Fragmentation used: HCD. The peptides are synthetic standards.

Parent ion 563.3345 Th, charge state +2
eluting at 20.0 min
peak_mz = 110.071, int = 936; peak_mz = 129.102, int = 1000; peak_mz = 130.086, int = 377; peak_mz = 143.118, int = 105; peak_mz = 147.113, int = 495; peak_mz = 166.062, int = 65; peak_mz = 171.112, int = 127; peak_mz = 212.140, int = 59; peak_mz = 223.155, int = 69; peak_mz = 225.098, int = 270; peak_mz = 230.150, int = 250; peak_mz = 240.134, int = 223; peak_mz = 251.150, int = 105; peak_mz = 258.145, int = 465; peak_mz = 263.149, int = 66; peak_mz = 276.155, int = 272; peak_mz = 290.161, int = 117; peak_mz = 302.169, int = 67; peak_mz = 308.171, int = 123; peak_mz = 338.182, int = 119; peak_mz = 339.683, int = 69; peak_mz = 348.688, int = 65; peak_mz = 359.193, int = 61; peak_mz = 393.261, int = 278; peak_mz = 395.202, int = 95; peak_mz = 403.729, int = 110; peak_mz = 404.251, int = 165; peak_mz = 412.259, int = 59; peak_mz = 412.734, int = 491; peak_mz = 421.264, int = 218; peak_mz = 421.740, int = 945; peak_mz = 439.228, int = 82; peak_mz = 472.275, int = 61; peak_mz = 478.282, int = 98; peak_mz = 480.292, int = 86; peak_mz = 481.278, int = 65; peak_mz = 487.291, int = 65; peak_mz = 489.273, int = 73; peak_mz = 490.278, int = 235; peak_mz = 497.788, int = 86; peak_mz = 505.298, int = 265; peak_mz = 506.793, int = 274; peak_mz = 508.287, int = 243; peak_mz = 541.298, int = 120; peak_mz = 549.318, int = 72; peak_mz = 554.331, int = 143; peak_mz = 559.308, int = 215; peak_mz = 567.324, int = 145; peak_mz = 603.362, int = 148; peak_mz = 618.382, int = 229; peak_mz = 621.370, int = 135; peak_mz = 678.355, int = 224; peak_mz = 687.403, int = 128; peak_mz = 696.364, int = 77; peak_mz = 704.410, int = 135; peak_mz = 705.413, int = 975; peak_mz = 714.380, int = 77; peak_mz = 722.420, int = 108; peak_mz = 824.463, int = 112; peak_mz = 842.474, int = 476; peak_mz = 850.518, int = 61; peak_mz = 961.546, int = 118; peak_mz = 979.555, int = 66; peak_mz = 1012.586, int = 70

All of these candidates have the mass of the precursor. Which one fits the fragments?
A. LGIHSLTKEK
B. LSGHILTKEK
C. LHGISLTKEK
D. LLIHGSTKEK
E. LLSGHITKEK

The answer is A. b and y ion matches: 18 for A, 15 for B, 16 for C, 11 for D and 13 for E.

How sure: near certain
Interpreted peaks:
110.071,immonium H
129.102,y1-H2O
130.086,y1-NH3
143.118,a2
147.113,y1
171.112,b2
212.140,int(TK-H2O)
223.155,int(IH-CO)
225.098,int(HS)
230.150,int(TK)
251.150,int(IH)
258.145,y2-H2O
276.155,y2
302.169,int(SLT)
308.171,int(GIH)
338.182,int(IHS)
359.193,int(TKE)
395.202,int(GIHS)
404.251,y3
412.734,y7-H2O^2+
421.740,y7^2+
439.228,int(HSLT)
472.275,int(LTKE)
478.282,y8^2+
480.292,a5
481.278,b9-H2O^2+
487.291,y4-H2O
490.278,b9^2+
497.788,y9-H2O^2+
505.298,y4
506.793,y9^2+
508.287,b5
554.331,precursor-H2O^2+
603.362,b6-H2O
618.382,y5
621.370,b6
687.403,y6-H2O
704.410,b7-H2O
705.413,y6
722.420,b7
824.463,y7-H2O
842.474,y7
850.518,b8
961.546,b9-H2O
979.555,b9
1012.586,y9